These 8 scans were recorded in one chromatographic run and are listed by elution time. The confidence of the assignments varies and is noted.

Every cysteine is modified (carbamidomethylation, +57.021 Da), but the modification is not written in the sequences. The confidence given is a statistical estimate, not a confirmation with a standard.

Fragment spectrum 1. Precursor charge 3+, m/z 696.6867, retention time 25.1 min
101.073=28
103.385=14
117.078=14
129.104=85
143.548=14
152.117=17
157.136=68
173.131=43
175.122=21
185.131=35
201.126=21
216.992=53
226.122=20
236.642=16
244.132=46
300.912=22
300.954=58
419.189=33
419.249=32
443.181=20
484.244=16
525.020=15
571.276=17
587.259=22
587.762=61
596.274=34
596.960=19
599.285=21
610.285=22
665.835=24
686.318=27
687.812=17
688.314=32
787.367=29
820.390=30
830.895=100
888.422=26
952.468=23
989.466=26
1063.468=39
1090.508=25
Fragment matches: 175.122 y1 | 599.285 y5 | 686.318 y6 | 787.367 y7 | 888.422 y8 | 989.466 y9 | 1090.508 y10 | 830.895 y15++ | 952.468 y17++ | 185.131 b2 | 157.136 a2 | 443.181 int PESE | 571.276 int PESEK
First choice: AIDKPESEKTTTTSSYSSR
Assignment confidence: 99%

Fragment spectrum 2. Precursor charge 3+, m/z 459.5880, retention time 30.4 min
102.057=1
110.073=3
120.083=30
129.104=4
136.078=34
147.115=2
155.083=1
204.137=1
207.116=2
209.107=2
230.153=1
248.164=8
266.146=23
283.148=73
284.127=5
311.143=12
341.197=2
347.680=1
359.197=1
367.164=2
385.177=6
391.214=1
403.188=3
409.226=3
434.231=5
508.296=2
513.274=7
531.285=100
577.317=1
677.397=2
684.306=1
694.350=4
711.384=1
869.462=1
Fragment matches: 147.115 y1 | 204.137 y2 | 341.197 y3 | 711.384 y6 | 869.462 y8 | 209.107 b2 | 409.226 b4 | 508.296 b5 | 129.104 y1-H2O | 391.214 b4-H2O | 577.317 b6-H2O | 102.057 imm E | 110.073 imm H
First choice: HASLVSAEQLHGK
Assignment confidence: 90%

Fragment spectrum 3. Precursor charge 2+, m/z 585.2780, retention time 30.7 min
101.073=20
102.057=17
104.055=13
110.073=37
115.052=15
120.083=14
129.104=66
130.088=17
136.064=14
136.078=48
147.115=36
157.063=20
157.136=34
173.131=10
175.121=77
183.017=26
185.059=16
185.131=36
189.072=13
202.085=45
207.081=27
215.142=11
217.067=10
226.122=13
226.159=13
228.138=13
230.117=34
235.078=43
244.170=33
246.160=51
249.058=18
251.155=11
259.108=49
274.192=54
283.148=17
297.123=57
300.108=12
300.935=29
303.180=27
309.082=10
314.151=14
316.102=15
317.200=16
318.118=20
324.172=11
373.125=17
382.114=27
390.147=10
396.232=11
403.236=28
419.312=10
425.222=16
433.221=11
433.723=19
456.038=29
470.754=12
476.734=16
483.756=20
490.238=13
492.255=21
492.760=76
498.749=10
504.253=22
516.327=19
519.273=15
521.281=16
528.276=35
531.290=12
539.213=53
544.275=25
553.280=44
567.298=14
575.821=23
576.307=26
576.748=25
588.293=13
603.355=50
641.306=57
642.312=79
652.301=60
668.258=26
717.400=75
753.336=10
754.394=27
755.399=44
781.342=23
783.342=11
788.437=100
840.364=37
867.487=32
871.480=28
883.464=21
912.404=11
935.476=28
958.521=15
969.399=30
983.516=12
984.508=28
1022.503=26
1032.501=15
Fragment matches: 175.121 y1 | 274.192 y2 | 403.236 y3 | 516.327 y4 | 603.355 y5 | 717.400 y6 | 788.437 y7 | 935.476 y8 | 1022.503 y9 | 235.078 b2 | 382.114 b3 | 871.480 y8-CH4SO | 217.067 b2-H2O | 318.118 b3-CH4SO | 207.081 a2 | 553.280 precursor-CH4SO++ | 102.057 imm E | 104.055 imm M
First choice: M[+15.9949]SM[+15.9949]ANSLEVR
Assignment confidence: 99%

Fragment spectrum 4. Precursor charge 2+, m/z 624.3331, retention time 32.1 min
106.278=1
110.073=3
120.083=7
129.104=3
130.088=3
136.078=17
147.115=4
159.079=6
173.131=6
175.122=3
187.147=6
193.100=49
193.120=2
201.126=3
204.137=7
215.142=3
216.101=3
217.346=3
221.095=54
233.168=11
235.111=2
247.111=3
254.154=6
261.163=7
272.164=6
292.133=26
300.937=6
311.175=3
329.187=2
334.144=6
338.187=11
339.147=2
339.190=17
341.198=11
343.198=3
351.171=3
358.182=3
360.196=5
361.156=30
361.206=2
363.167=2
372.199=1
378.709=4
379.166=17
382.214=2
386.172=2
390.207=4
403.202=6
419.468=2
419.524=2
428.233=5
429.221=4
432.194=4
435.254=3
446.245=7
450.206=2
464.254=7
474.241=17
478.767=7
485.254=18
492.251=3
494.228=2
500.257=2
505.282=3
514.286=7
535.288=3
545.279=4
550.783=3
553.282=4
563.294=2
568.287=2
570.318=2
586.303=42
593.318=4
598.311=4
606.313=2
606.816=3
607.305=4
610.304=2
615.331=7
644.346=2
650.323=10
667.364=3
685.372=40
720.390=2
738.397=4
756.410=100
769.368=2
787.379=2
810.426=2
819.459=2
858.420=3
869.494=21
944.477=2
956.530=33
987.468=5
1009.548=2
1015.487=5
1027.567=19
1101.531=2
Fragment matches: 147.115 y1 | 204.137 y2 | 341.198 y3 | 428.233 y4 | 485.254 y5 | 586.303 y6 | 685.372 y7 | 756.410 y8 | 378.709 y8++ | 869.494 y9 | 435.254 y9++ | 956.530 y10 | 478.767 y10++ | 1027.567 y11 | 514.286 y11++ | 221.095 b2 | 292.133 b3 | 379.166 b4 | 492.251 b5 | 563.294 b6 | 129.104 y1-H2O | 130.088 y1-NH3 | 568.287 y6-H2O | 667.364 y7-H2O | 738.397 y8-H2O | 1009.548 y11-H2O | 505.282 y11-H2O++ | 361.156 b4-H2O | 474.241 b5-H2O | 545.279 b6-H2O | 644.346 b7-H2O | 193.100 a2 | 351.171 a4 | 464.254 a5 | 615.331 precursor-H2O++ | 159.079 int AS | 173.131 int SI-CO | 201.126 int SI | 235.111 int YA | 254.154 int ASI-H2O | 272.164 int ASI | 329.187 int AVTG | 339.147 int GSHG | 110.073 imm H | 136.078 imm Y
First choice: GYASIAVTGSHGK
Assignment confidence: 99%

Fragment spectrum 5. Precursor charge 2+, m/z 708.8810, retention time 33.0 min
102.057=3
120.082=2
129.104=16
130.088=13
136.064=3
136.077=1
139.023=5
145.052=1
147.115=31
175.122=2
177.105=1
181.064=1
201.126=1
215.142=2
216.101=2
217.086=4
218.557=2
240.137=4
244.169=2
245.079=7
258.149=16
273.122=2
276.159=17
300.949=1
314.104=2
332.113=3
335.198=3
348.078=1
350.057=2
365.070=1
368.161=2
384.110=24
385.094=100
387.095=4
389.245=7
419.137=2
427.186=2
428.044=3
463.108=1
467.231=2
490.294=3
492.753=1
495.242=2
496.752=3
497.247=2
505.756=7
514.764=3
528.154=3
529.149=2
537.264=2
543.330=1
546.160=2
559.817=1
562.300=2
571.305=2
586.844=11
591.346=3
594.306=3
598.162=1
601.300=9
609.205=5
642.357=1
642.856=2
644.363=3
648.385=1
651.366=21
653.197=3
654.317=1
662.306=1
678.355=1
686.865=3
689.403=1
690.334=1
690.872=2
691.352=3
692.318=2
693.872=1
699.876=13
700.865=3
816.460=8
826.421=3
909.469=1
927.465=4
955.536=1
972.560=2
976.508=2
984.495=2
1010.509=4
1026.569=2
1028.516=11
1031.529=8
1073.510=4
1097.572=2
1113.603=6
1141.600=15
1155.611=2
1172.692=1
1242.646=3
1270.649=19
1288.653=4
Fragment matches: 147.115 y1 | 276.159 y2 | 389.245 y3 | 490.294 y4 | 591.346 y5 | 816.460 y7 | 972.560 y8 | 543.330 y9++ | 1172.692 y10 | 586.844 y10++ | 651.366 y11++ | 245.079 b2 | 332.113 b3 | 601.300 b5 | 826.421 b7 | 927.465 b8 | 1028.516 b9 | 514.764 b9++ | 1141.600 b10 | 571.305 b10++ | 1270.649 b11 | 129.104 y1-H2O | 130.088 y1-NH3 | 258.149 y2-H2O | 955.536 y8-NH3 | 642.357 y11-H2O++ | 642.856 y11-NH3++ | 314.104 b3-H2O | 427.186 b4-H2O | 1010.509 b9-H2O | 505.756 b9-H2O++ | 562.300 b10-H2O++ | 217.086 a2 | 1113.603 a10 | 1242.646 a11 | 699.876 precursor-H2O++ | 201.126 int SI | 215.142 int TL | 102.057 imm E
First choice: DESIRPQTTLEK
Assignment confidence: 99%

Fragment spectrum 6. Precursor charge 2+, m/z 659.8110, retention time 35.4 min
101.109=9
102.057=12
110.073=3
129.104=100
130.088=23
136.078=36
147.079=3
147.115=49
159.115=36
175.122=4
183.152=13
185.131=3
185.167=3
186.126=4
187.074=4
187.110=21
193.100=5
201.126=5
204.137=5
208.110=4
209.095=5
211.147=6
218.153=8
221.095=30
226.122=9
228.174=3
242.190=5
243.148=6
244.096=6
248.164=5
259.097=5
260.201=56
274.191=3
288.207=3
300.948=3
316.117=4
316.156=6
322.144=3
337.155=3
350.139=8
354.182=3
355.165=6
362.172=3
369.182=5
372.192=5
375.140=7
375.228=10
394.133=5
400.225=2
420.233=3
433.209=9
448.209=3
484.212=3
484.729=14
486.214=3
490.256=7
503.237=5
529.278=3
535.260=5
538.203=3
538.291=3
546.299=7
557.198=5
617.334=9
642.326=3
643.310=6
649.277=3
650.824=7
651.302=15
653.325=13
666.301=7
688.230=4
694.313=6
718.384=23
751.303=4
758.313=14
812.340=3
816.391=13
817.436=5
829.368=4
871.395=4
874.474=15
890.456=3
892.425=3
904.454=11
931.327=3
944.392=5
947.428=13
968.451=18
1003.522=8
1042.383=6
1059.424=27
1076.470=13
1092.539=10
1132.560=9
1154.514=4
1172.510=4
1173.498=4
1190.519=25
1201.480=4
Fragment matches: 147.115 y1 | 260.201 y2 | 375.228 y3 | 490.256 y4 | 653.325 y5 | 816.391 y6 | 947.428 y7 | 1076.470 y8 | 1190.519 y9 | 243.148 b2 | 372.192 b3 | 503.237 b4 | 666.301 b5 | 829.368 b6 | 944.392 b7 | 1059.424 b8 | 1172.510 b9 | 129.104 y1-H2O | 130.088 y1-NH3 | 242.190 y2-H2O | 1173.498 y9-NH3 | 226.122 b2-NH3 | 354.182 b3-H2O | 355.165 b3-NH3 | 486.214 b4-NH3 | 649.277 b5-NH3 | 812.340 b6-NH3 | 1042.383 b8-NH3 | 1154.514 b9-H2O | 101.109 a1 | 651.302 precursor-NH3++ | 375.140 int NEM | 394.133 int YDD | 538.203 int NEMY | 557.198 int YYDD | 102.057 imm E | 136.078 imm Y
First choice: KNEMYYDDIK
Assignment confidence: 99%

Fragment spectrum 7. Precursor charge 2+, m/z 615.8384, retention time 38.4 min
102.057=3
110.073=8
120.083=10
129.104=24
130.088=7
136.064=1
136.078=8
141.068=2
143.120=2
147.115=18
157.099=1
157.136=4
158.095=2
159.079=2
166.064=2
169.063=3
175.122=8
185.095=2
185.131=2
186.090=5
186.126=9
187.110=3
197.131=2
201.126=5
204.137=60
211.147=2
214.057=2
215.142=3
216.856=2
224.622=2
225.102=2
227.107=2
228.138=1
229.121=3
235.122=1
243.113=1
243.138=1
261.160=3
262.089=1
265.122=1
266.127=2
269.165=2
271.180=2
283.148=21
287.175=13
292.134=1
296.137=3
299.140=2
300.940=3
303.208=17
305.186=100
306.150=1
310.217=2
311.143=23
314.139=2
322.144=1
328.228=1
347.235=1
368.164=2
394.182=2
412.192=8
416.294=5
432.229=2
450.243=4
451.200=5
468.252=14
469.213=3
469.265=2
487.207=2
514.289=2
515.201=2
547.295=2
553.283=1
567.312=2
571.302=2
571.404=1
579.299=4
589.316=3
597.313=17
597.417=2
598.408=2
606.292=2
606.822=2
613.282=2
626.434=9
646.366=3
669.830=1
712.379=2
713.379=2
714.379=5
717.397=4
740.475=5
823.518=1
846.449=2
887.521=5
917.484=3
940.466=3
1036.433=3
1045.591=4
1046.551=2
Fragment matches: 147.115 y1 | 204.137 y2 | 303.208 y3 | 416.294 y4 | 626.434 y6 | 740.475 y7 | 887.521 y8 | 1045.591 y10 | 186.090 b2 | 243.113 b3 | 129.104 y1-H2O | 130.088 y1-NH3 | 186.126 y2-H2O | 187.110 y2-NH3 | 823.518 y8-CH4SO | 514.289 y10-H2O++ | 169.063 b2-NH3 | 225.102 b3-H2O | 158.095 a2
First choice: ANGTM[+15.9949]NPLIVGK
Assignment confidence: 99%

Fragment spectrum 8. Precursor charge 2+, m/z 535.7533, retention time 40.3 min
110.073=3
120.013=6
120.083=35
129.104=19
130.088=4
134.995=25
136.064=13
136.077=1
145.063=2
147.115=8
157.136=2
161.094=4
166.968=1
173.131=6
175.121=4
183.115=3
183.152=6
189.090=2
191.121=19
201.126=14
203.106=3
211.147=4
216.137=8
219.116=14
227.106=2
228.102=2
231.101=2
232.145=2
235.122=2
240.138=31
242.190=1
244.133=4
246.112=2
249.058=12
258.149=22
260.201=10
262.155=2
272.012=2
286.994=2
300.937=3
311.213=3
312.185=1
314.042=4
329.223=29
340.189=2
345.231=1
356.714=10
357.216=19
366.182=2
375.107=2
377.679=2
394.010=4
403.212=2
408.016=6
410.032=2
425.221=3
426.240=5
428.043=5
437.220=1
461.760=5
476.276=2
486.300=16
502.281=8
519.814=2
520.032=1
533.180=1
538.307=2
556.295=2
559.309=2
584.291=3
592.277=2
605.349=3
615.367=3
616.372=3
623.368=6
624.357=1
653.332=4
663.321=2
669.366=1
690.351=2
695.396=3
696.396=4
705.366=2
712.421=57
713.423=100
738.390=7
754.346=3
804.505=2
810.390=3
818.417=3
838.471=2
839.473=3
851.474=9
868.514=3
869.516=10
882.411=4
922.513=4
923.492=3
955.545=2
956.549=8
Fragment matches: 175.121 y1 | 232.145 y2 | 345.231 y3 | 476.276 y4 | 754.346 y6 | 377.679 y6++ | 882.411 y8 | 189.090 b2 | 246.112 b3 | 690.351 y6-CH4SO | 818.417 y8-CH4SO | 228.102 b3-H2O | 161.094 a2
First choice: TSGAM[+15.9949]MMLGR
Assignment confidence: 60%
Other contenders: TSGAMM[+15.9949]MLGR [25%]; another sequence or form [15%]
Likely co-fragmented peptide: ISGVPIVNNR (2+, m/z 534.82): 201.126 b2 | 258.149 b3 | 357.216 b4 | 403.212 y3 | 502.281 y4 | 615.367 y5 | 712.421 y6 | 868.514 y8 | 955.545 y9

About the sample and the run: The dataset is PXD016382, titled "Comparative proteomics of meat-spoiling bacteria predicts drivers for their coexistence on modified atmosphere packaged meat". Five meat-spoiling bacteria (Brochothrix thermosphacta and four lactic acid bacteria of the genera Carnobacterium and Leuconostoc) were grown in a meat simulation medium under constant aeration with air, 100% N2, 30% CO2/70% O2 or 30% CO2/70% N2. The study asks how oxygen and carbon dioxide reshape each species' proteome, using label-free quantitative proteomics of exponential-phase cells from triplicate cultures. Digestion enzyme: trypsin. Recorded with HCD fragmentation (instrument: Q Exactive HF-X).